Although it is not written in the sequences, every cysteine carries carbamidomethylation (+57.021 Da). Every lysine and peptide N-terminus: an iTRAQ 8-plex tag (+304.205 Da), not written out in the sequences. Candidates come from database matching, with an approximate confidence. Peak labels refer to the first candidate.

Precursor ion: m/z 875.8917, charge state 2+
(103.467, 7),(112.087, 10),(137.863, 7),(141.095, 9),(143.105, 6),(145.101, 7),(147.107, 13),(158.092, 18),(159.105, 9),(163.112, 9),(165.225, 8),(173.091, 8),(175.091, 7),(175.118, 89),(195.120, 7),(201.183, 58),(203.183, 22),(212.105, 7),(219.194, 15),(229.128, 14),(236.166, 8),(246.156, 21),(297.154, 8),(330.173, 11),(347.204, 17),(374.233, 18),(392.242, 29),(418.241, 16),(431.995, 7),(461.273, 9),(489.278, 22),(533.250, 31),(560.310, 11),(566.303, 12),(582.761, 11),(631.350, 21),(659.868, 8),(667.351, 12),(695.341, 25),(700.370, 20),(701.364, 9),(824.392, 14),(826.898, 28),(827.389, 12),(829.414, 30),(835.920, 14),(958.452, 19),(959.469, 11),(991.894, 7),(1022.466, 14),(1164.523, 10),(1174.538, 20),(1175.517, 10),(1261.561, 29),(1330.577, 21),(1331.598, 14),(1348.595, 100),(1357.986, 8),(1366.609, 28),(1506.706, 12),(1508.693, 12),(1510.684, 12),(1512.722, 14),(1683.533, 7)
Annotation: 175.12 = y1 +R, 246.16 = y2 +A, 347.20 = y3 +T, 418.24 = y4 +A, 489.28 = y5 +A, 560.31 = y6 +A, 631.35 = y7 +A, 392.24 = b1 +S, 566.30 = b3 +SS, 695.34 = b4 +E, 824.39 = b5 +E, 158.09 = y1-NH3, 229.13 = y2-NH3, 330.17 = y3-NH3, 700.37 = y8-H3PO4, 829.41 = y9-H3PO4, 958.45 = y10-H3PO4, 1174.54 = y12-H3PO4, 1261.56 = y13-H3PO4, 461.27 = b2-H2O, 1022.47 = b7-H3PO4, 1164.52 = b9-H3PO4, 667.35 = a4, 826.90 = prec-H3PO4++, 173.09 = internal AT, 112.09 = imm R-NH3
Putative peptide: SSSEEES[Phospho]AAAATAR - firm, 99%
Chemical formula: C59[13C]7H112N20[15N]O32P; Intensity explained: 48%; Cleavages seen: 11 of 13; Source protein: Serine incorporator (PTTT1_LOCUS37573, A0A8J9T1Q7); Taxon: Phaeodactylum tricornutum; Neutral mass: 1749.769 Da; Order not shown by the fragments: E6-S7

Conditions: Sample origin: Phaeodactylum tricornutum. Sample conditions: material: cells. The proteins were cleaved with trypsin. Source instrument: LTQ Orbitrap Velos.